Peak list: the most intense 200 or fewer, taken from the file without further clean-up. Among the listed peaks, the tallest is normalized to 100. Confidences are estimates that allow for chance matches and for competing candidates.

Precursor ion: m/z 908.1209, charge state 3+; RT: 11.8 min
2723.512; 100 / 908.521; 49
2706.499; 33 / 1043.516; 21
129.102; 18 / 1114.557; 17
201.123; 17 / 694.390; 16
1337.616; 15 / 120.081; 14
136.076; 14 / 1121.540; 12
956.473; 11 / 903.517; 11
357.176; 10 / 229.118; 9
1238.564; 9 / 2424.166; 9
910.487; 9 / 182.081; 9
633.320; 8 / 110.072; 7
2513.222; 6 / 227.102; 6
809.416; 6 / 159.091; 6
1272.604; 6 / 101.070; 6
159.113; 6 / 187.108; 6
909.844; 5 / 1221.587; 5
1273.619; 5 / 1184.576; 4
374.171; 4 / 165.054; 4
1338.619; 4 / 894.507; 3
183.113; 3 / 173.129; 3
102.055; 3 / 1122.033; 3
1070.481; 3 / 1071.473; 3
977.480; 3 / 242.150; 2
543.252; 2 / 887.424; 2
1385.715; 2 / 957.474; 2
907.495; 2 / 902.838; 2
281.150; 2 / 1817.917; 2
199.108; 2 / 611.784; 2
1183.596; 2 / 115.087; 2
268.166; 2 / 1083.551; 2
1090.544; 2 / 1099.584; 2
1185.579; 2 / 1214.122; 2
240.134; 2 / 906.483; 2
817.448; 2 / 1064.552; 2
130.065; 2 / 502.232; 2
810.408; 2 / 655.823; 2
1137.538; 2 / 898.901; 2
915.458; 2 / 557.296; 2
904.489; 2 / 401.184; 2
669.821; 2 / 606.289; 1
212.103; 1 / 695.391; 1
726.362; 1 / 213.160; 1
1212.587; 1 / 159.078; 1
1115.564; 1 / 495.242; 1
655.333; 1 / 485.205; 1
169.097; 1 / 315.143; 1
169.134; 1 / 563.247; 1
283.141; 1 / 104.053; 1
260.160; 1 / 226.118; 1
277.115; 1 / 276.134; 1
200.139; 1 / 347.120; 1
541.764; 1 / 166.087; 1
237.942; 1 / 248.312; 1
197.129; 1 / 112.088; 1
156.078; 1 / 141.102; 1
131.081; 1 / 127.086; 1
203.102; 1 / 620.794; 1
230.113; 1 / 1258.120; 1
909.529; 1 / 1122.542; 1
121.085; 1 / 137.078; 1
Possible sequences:
  DIQWC(+57.02)PRNPAVLSAASFDGRISVY	almost certain
Modified residues: carbamidomethylation on C5
Chemical formula: C121H184N34O36S
Monoisotopic mass: 2721.3333 Da
Precursor error: +2.8 ppm
Explained intensity: 42%
Protein: Protein transport protein Sec31A (Sec31a, Q3UPL0)
Protein positions: 308-331
Assigned peaks:
- y1, 182.08
- y2, 281.15
- y6, 694.39
- y7, 809.42
- y8, 956.47
- y9, 1043.52
- y10, 1114.56
- y12, 1272.60
- y13, 1385.72
- y20 2+, 1090.54
- y21 2+, 1183.60
- b2, 229.12
- b3, 357.18
- b4, 543.25
- b8, 1070.48
- b10, 1238.56
- b11, 1337.62
- b20 2+, 1121.54
- b22 2+, 1221.59
- b22-H2O, 2424.17
- b22-H2O 2+, 1212.59
- a2, 201.12
- SA-CO internal, 131.08
- PA-CO internal, 141.10
- SA internal, 159.08
- SV-CO internal, 159.11
- PA internal, 169.10
- SV internal, 187.11
- NP internal, 212.10
- VL internal, 213.16
- SAA internal, 230.11
- IQ internal, 242.15
- PAV internal, 268.17
- NPA internal, 283.14
- QW internal, 315.14
- imm. Q, 101.07
- imm. R-NH3, 112.09
- imm. F, 120.08
- imm. Y, 136.08
- imm. W, 159.09
- imm. F M+1, 121.09
- imm. Y M+1, 137.08
- y6 M+1, 695.39
- y8 M+1, 957.47
- y10 M+1, 1115.56
- b20 2+ M+1, 1122.03
- b20 2+ M+2, 1122.54
- b11 M+1, 1338.62

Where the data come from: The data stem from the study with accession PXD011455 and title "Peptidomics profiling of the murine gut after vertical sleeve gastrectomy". The sample analysed here came from Mus musculus. The sample: extract: 80% acetonitrile supernatant, HLB solid phase extraction, reduced and alkylated peptides. The peptides were not produced by a protease digestion step. Source instrument: Q Exactive.